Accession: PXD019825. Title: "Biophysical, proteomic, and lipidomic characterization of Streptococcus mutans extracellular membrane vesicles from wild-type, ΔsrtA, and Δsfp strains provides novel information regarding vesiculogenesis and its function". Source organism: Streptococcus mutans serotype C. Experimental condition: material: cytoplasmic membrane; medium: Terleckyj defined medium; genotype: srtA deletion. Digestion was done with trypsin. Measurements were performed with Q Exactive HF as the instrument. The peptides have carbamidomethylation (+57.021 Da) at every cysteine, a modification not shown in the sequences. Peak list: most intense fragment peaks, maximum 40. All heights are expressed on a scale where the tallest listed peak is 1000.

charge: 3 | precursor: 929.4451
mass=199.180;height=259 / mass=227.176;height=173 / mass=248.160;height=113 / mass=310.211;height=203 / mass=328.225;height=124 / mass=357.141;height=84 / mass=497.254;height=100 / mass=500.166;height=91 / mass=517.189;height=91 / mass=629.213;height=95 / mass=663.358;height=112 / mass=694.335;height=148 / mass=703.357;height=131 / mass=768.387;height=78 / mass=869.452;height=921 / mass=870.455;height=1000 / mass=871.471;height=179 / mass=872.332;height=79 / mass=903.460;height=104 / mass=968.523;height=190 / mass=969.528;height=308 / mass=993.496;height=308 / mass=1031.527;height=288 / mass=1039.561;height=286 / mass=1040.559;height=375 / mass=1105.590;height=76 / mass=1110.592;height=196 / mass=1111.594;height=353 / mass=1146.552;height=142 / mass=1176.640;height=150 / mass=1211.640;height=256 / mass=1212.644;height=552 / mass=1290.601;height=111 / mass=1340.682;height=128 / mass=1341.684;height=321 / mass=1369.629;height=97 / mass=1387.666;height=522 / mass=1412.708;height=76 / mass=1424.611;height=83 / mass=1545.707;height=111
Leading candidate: NAINHLSILEAWSDNDPQYNKDTK - probable, 90%
PTMs: none; Elemental formula: C121H184N34O42; Calculated mass: 2785.3307 Da; Precursor mass error: -6.2 ppm; Intensity explained: 11%; From protein: Glucosyltransferase-S (gtfD, P49331); Neutral mass: 2785.313 Da
Annotated peaks:
mass=199.180;height=259 "unknown" / mass=227.176;height=173 "unknown" / mass=248.160;height=113 "y2" / mass=310.211;height=203 "unknown" / mass=328.225;height=124 "unknown" / mass=357.141;height=84 "unknown" / mass=497.254;height=100 "y8^2+" / mass=500.166;height=91 "unknown" / mass=517.189;height=91 "unknown" / mass=629.213;height=95 "unknown" / mass=663.358;height=112 "b6" / mass=694.335;height=148 "unknown" / mass=703.357;height=131 "unknown" / mass=768.387;height=78 "y6" / mass=869.452;height=921 "unknown" / mass=870.455;height=1000 "unknown" / mass=871.471;height=179 "unknown" / mass=872.332;height=79 "unknown" / mass=903.460;height=104 "unknown" / mass=968.523;height=190 "unknown" / mass=969.528;height=308 "unknown" / mass=993.496;height=308 "y8" / mass=1031.527;height=288 "unknown" / mass=1039.561;height=286 "unknown" / mass=1040.559;height=375 "unknown" / mass=1105.590;height=76 "b10" / mass=1110.592;height=196 "unknown" / mass=1111.594;height=353 "unknown" / mass=1146.552;height=142 "unknown" / mass=1176.640;height=150 "b11" / mass=1211.640;height=256 "unknown" / mass=1212.644;height=552 "unknown" / mass=1290.601;height=111 "unknown" / mass=1340.682;height=128 "unknown" / mass=1341.684;height=321 "unknown" / mass=1369.629;height=97 "unknown" / mass=1387.666;height=522 "unknown" / mass=1412.708;height=76 "unknown" / mass=1424.611;height=83 "y12" / mass=1545.707;height=111 "unknown"
Likely interfering peptide: TDDNAETAAVPSYSFIR/2 at m/z 928.94, with b5 517.189, y7 869.452, y8 968.523, y9 1039.561, y10 1110.592, y11 1211.640, y12 1340.682